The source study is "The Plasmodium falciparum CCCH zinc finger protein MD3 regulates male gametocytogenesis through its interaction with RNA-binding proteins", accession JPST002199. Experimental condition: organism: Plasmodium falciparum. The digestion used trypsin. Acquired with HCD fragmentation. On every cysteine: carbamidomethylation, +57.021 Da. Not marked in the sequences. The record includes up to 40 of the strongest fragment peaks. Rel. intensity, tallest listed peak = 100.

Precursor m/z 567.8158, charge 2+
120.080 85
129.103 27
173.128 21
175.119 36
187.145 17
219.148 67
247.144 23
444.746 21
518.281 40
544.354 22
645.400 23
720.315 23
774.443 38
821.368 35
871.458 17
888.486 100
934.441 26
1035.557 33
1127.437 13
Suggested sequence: VFNETQLKR (0.99)
Modifications: none | Intensity explained: 76% | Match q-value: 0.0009 | Residues the ladder does not order: Q6-K8
Ion assignments:
- immonium F, 120.080
- y1, 175.119
- a2, 219.148
- b2, 247.144
- y7 2+, 444.746
- y8 2+, 518.281
- y4, 544.354
- y5, 645.400
- y6, 774.443
- y7-NH3, 871.458
- y7, 888.486
- y8, 1035.557